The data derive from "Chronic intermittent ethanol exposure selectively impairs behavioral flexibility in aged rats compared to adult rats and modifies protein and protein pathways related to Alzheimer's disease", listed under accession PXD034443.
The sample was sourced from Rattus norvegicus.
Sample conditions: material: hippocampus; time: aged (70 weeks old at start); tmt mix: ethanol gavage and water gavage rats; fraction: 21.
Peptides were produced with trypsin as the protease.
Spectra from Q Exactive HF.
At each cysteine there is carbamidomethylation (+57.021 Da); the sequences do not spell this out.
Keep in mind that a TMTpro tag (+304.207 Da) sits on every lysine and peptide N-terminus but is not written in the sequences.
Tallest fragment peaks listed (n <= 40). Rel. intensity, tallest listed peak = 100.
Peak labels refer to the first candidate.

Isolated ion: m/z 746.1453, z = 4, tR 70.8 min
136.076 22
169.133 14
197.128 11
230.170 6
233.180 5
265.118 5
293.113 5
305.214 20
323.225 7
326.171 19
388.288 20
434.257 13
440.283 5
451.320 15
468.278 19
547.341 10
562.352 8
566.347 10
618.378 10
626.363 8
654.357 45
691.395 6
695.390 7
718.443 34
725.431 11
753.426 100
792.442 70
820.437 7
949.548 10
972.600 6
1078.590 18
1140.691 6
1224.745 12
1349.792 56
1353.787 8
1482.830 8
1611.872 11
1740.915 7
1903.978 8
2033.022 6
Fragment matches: y1 +K = 451.320, y2 +D = 566.347, y3 +E = 695.390, y4 +P = 792.442, y5 +K = 1224.745, y6 +E = 1353.787, y7 +E = 1482.830, y8 +E = 1611.872, y9 +E = 1740.915, y10 +Y = 1903.978, y11 +E = 2033.022, b1 +Y = 468.278, b2 +W = 654.357, b3 +V = 753.426, b5 +PV = 949.548, b6 +E = 1078.590, a1 = 440.283, a2 = 626.363, a3 = 725.431, int. VP-28 = 169.133, int. VP = 197.128, int. EY-28 = 265.118, int. EY = 293.113, int. PVE = 326.171, int. EK = 562.352, int. EEK = 691.395, int. EEEK = 820.437, imm(Y) = 136.076, whole tag = 305.214
Suggested sequence: YWVPVEYEEEEKPEDK
Reliability: very high
Not ruled out: n/a
Modifications: only the fixed ones
Molecular formula: C119[13C]21H208N22[15N]6O42
Monoisotopic mass: 2980.5528 Da
Mass error: -0.2 ppm
Backbone bonds with an ion: 14 of 15
Taxon: Rattus norvegicus
Order not shown by the fragments: P4-V5